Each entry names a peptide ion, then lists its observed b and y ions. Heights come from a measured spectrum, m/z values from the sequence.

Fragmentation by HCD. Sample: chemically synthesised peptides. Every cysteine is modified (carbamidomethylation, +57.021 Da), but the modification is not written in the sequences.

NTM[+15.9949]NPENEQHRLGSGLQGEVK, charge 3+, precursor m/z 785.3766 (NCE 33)
147.113	20	y1
216.098	17	b2
246.181	17	y2
363.133	11	b3
432.245	9	y4
477.176	4	b4
560.304	4	y5
572.328	4	y11 2+
640.857	7	y12 2+
769.408	7	y14 2+
826.429	22	y15 2+
890.950	9	y16 2+
939.477	100	y17 2+
996.498	20	y18 2+

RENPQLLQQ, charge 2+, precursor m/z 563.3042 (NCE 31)
147.076	56	y1
275.135	21	y2
286.151	4	b2
313.156	26	b5 2+
369.698	17	b6 2+
388.219	4	y3
400.194	28	b3
625.305	68	b5
726.414	3	y6
738.389	100	b6
851.473	95	b7
979.532	53	b8

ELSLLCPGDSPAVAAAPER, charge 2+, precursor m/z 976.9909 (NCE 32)
175.119	3	y1
243.134	7	b2
330.166	11	b3
401.214	13	y3
443.250	12	b4
472.251	7	y4
543.289	5	y5
556.334	6	b5
614.326	12	y6
619.312	10	y13 2+
699.328	9	y14 2+
713.394	3	y7
716.365	2	b6
881.484	14	y9
968.516	26	y10
1083.543	4	y11
1140.564	7	y12
1237.617	100	y13
1397.648	35	y14
1510.732	9	y15

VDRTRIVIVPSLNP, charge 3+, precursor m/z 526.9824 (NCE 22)
116.071	37	y1
230.114	7	y2
526.832	8	b9 2+
618.875	20	b11 2+
675.417	48	b12 2+
732.438	100	b13 2+

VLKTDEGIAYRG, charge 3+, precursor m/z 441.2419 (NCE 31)
213.160	3	b2
232.140	4	y2
233.624	3	y4 2+
372.200	3	b7 2+
395.204	25	y3
466.241	100	y4
555.283	14	y10 2+
557.329	3	b5
579.325	9	y5
611.825	7	y11 2+
636.346	12	y6
743.393	16	b7
765.389	3	y7
880.416	5	y8
981.464	11	y9

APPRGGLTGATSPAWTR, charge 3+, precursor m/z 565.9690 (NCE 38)
169.097	24	b2
175.119	21	y1
276.167	8	y2
315.672	27	y5 2+
359.188	3	y6 2+
404.227	9	b9 2+
422.251	3	b4
439.746	3	b10 2+
462.246	25	y3
533.283	34	y4
536.294	4	b6
630.336	100	y5
649.378	10	b7
717.368	38	y6
750.426	5	b8
764.405	25	y15 2+
807.447	27	b9
812.931	3	y16 2+
818.416	27	y7
878.484	14	b10
889.453	5	y8
946.474	10	y9
1047.522	2	y10
1066.564	2	b12
1274.649	2	y13

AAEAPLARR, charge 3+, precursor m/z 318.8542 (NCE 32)
143.081	24	b2
175.119	83	y1
201.632	2	y3 2+
258.174	6	y4 2+
272.124	3	b3
306.701	100	y5 2+
331.220	3	y2
342.219	71	y6 2+
402.257	14	y3
406.741	28	y7 2+
442.259	22	y8 2+
515.341	14	y4
612.394	23	y5
683.431	4	y6

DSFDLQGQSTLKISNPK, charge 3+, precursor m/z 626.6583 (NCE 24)
147.113	2	y1
203.066	16	b2
244.166	5	y2
350.135	8	b3
450.779	1	y8 2+
465.162	19	b4
494.295	7	y9 2+
558.325	5	y5
578.246	10	b5
586.835	69	y11 2+
650.865	78	y12 2+
706.304	2	b6
707.407	55	y13 2+
764.920	100	y14 2+
838.454	44	y15 2+